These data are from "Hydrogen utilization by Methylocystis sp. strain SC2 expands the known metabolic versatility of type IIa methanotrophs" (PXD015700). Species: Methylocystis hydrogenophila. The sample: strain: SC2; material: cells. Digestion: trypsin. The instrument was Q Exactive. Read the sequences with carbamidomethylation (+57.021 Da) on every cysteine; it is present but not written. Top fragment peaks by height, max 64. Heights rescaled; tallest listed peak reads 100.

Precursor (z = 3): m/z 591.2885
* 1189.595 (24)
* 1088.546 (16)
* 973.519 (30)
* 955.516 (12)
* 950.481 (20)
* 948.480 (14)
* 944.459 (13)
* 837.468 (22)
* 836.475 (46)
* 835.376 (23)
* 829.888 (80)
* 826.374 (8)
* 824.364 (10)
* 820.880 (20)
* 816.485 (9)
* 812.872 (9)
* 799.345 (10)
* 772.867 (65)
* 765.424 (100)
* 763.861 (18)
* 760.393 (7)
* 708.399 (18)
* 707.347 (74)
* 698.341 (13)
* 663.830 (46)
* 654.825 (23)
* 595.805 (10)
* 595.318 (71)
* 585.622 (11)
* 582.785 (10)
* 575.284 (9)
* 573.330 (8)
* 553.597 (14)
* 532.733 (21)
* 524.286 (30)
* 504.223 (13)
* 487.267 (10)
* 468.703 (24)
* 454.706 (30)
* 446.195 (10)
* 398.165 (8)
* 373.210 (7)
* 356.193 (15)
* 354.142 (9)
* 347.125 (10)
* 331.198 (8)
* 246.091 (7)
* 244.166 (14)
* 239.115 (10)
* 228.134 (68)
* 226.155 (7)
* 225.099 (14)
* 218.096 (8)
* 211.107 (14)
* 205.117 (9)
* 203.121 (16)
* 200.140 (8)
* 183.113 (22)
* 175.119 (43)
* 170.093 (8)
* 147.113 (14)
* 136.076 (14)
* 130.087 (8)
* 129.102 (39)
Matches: {"INMSHTDHAGLASYVR": "99%"}
Precursor error: -2.0 ppm | Intensity explained: 67% | Bonds covered: 13 of 15 | Neutral mass: 1770.844 Da | Order taken from the database: S13-V15
What each peak is:
y1+ 175.119
y4+ 524.286
y5+ 595.318
y6+ 708.399
y7+ 765.424
y9+ 973.519
y9++ 487.267
y10+ 1088.546
y11+ 1189.595
y12++ 663.830
y13++ 707.347
y14++ 772.867
y15++ 829.888
y15+++ 553.597
b2+ 228.134
b7+ 799.345
b8++ 468.703
b9++ 504.223
b10++ 532.733
y9-H2O+ 955.516
y12-H2O++ 654.825
y13-H2O++ 698.341
y14-H2O++ 763.861
y15-H2O++ 820.880
b2-NH3+ 211.107
a2+ 200.140
int(NM-CO) 218.096
int(SH) 225.099
int(HT) 239.115
int(NM) 246.091
int(HTD) 354.142
immonium Y 136.076